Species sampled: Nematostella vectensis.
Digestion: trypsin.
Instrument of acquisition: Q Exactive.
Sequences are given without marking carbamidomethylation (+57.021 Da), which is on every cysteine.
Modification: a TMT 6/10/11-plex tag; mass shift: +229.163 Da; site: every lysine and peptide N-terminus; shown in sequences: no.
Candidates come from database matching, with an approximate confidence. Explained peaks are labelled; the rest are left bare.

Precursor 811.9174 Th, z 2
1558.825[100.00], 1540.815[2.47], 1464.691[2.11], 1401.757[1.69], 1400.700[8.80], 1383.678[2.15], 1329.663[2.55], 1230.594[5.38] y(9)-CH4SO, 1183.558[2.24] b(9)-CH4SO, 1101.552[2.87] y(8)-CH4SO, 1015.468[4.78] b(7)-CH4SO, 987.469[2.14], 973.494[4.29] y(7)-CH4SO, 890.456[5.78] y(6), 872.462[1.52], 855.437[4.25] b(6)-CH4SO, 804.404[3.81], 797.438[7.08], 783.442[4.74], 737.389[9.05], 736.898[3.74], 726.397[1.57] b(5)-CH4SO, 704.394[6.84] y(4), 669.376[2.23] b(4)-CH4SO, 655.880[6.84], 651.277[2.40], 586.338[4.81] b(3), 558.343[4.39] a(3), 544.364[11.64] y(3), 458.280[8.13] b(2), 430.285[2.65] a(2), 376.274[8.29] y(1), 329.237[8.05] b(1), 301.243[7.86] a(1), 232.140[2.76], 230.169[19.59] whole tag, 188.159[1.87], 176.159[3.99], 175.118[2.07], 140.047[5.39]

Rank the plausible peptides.
VQ(deam)QM(ox)GECPAK
Confidence in the match: very high
Also possible: none